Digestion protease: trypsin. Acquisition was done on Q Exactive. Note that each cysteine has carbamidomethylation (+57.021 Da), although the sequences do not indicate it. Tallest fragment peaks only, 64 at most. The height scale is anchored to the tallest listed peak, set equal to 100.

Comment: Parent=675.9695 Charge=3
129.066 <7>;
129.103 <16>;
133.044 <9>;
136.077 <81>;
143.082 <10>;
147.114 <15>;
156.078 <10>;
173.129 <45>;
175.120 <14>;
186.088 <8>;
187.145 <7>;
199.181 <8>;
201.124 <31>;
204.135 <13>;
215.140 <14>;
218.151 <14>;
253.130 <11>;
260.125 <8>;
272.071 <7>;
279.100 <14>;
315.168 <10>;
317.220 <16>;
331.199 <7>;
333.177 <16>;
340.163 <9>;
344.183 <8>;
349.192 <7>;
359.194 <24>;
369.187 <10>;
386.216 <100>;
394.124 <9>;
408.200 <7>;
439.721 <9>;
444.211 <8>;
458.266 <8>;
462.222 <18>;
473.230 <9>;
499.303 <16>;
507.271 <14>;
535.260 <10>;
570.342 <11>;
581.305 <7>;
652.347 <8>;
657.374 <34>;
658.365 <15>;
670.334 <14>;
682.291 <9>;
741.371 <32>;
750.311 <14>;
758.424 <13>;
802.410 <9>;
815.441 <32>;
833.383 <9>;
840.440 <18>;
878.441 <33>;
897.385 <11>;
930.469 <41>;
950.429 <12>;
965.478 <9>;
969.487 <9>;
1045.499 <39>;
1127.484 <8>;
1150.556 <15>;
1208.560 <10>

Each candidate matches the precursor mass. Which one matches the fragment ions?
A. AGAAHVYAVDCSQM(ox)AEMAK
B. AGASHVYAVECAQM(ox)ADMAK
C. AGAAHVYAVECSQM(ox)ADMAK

Answer: C

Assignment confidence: very strong, 99%
Peaks accounted for:
- 129.07: b(2)
- 129.10: y(1)-H2O
- 133.04: imm(C(cam))
- 136.08: imm(Y)
- 147.11: y(1)
- 201.12: y(2)-NH3
- 218.15: y(2)
- 253.13: b(4)-H2O
- 349.19: y(3)
- 408.20: b(5)
- 507.27: b(6)
- 535.26: y(5)
- 670.33: b(7)
- 682.29: y(6)
- 741.37: b(8)
- 833.38: y(8)-CH4SO
- 840.44: b(9)
- 897.39: y(8)
- 969.49: b(10)